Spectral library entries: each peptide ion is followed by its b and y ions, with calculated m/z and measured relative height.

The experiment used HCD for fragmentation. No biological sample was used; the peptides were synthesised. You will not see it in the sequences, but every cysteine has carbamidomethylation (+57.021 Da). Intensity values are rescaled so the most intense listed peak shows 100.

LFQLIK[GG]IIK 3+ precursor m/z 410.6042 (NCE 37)
<pre>
147.1128 ... 100% <y1>
260.1969 ... 63% <y2>
261.1598 ... 34% <b2>
373.2809 ... 43% <y3>
389.2183 ... 87% <b3>
502.3024 ... 15% <b4>
615.4188 ... 65% <y4>
728.5029 ... 26% <y5>
841.5870 ... 17% <y6>
</pre>

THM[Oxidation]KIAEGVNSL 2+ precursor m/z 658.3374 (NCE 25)
<pre>
132.1019 ... 7% <y1>
219.1339 ... 29% <y2>
239.1139 ... 75% <b2>
333.1768 ... 49% <y3>
386.1493 ... 16% <b3>
432.2453 ... 5% <y4>
442.7184 ... 5% <b8(2+)>
489.2667 ... 16% <y5>
492.2526 ... 29% <b9(2+)>
514.2442 ... 11% <b4>
549.2740 ... 97% <b10(2+)>
592.7900 ... 100% <b11(2+)>
607.8135 ... 30% <y11(2+)>
618.3093 ... 23% <y6>
627.3283 ... 32% <b5>
689.3464 ... 23% <y7>
698.3654 ... 33% <b6>
802.4305 ... 4% <y8>
827.4080 ... 41% <b7>
884.4294 ... 11% <b8>
930.5255 ... 19% <y9>
983.4979 ... 83% <b9>
1077.5609 ... 68% <y10>
1097.5408 ... 18% <b10>
</pre>

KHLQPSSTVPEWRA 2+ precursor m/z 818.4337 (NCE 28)
<pre>
266.1612 ... 23% <b2>
379.2452 ... 18% <b3>
432.2354 ... 23% <y3>
507.3038 ... 19% <b4>
658.3307 ... 21% <y5>
754.3862 ... 66% <y13(2+)>
757.3992 ... 4% <y6>
978.5367 ... 7% <b9>
1032.5109 ... 5% <y9>
1129.5636 ... 100% <y10>
1204.6321 ... 7% <b11>
1257.6222 ... 24% <y11>
1370.7063 ... 26% <y12>
</pre>

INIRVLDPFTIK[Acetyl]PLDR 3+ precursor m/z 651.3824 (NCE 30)
<pre>
175.1190 ... 12% <y1>
228.1343 ... 4% <b2>
250.6450 ... 9% <y4(2+)>
290.1459 ... 2% <y2>
335.6978 ... 14% <y5(2+)>
392.2398 ... 5% <y6(2+)>
403.2299 ... 2% <y3>
412.7531 ... 7% <b7(2+)>
442.7636 ... 5% <y7(2+)>
461.2794 ... 7% <b8(2+)>
497.3195 ... 2% <b4>
500.2827 ... 100% <y4>
534.8137 ... 4% <b9(2+)>
564.8242 ... 5% <y9(2+)>
585.3375 ... 8% <b10(2+)>
596.3879 ... 3% <b5>
670.3882 ... 50% <y5>
709.4719 ... 7% <b6>
783.4723 ... 31% <y6>
824.4988 ... 64% <b7>
863.0065 ... 1% <y14(2+)>
884.5200 ... 35% <y7>
920.0280 ... 1% <y15(2+)>
921.5516 ... 10% <b8>
1031.5884 ... 3% <y8>
1068.6200 ... 11% <b9>
1128.6411 ... 2% <y9>
1169.6677 ... 6% <b10>
1282.7518 ... 5% <b11>
</pre>

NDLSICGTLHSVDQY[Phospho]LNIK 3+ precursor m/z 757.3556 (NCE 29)
<pre>
147.1128 ... 10% <y1>
230.0771 ... 51% <b2>
260.1969 ... 5% <y2>
343.1612 ... 37% <b3>
374.2398 ... 4% <y3>
430.1932 ... 11% <b4>
648.8029 ... 9% <y10(2+)>
705.3448 ... 3% <y11(2+)>
755.8687 ... 4% <y12(2+)>
784.3795 ... 22% <y13(2+)>
858.4121 ... 4% <y6>
864.3948 ... 50% <y14(2+)>
920.9368 ... 35% <y15(2+)>
964.4528 ... 100% <y16(2+)>
973.4390 ... 12% <y7>
974.4612 ... 5% <b9>
1020.9948 ... 31% <y17(2+)>
1159.5394 ... 12% <y9>
1296.5984 ... 4% <y10>
</pre>

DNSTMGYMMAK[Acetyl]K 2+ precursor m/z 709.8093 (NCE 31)
<pre>
147.1128 ... 17% <y1>
230.0771 ... 49% <b2>
317.1092 ... 11% <b3>
317.2183 ... 48% <y2>
388.2554 ... 37% <y3>
418.1569 ... 2% <b4>
519.2960 ... 28% <y4>
650.3364 ... 38% <y5>
813.3997 ... 19% <y6>
870.4212 ... 100% <y7>
1001.4617 ... 52% <y8>
1102.5094 ... 23% <y9>
1189.5414 ... 14% <y10>
</pre>

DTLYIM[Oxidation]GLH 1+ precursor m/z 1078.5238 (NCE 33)
<pre>
156.0768 ... 100% <y1>
217.0819 ... 10% <b2>
269.1608 ... 19% <y2>
326.1823 ... 53% <y3>
330.1660 ... 63% <b3>
473.2177 ... 45% <y4>
493.2293 ... 66% <b4>
586.3018 ... 16% <y5>
606.3134 ... 16% <b5>
749.3651 ... 8% <y6>
753.3488 ... 3% <b6>
810.3702 ... 8% <b7>
862.4492 ... 2% <y7>
923.4543 ... 2% <b8>
963.4968 ... 1% <y8>
</pre>

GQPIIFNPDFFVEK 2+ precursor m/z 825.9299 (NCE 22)
<pre>
186.0873 ... 8% <b2>
276.1554 ... 2% <y2>
283.1401 ... 2% <b3>
375.2238 ... 1% <y3>
396.2242 ... 6% <b4>
509.3082 ... 8% <b5>
522.2922 ... 1% <y4>
656.3766 ... 4% <b6>
733.3900 ... 100% <y12(2+)>
770.4196 ... 3% <b7>
881.4404 ... 10% <y7>
995.4833 ... 8% <y8>
1142.5516 ... 16% <y9>
1255.6357 ... 11% <y10>
1368.7198 ... 1% <y11>
1465.7726 ... 9% <y12>
</pre>

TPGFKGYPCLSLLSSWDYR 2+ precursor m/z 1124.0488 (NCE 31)
<pre>
175.1190 ... 15% <y1>
199.1077 ... 10% <b2>
256.1292 ... 17% <b3>
338.1823 ... 100% <y2>
403.1976 ... 30% <b4>
453.2092 ... 4% <y3>
531.2925 ... 35% <b5>
588.3140 ... 13% <b6>
726.3206 ... 11% <y5>
748.8638 ... 4% <y12(2+)>
751.3774 ... 72% <b7>
813.3526 ... 23% <y6>
922.9536 ... 28% <y15(2+)>
926.4366 ... 14% <y7>
996.4879 ... 13% <y16(2+)>
1024.9985 ... 30% <y17(2+)>
1073.5249 ... 27% <y18(2+)>
1121.5448 ... 4% <b10>
1126.5527 ... 21% <y9>
1434.7450 ... 4% <b13>
1496.7202 ... 100% <y12>
1659.7836 ... 6% <y13>
1716.8051 ... 14% <y14>
</pre>

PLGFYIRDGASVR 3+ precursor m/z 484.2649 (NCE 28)
<pre>
175.1190 ... 2% <y1>
211.1441 ... 7% <b2>
268.1656 ... 2% <b3>
437.2487 ... 1% <y8(2+)>
489.2780 ... 3% <y5>
518.7803 ... 4% <y9(2+)>
592.3146 ... 5% <y10(2+)>
604.3049 ... 1% <y6>
620.8253 ... 100% <y11(2+)>
677.3673 ... 54% <y12(2+)>
</pre>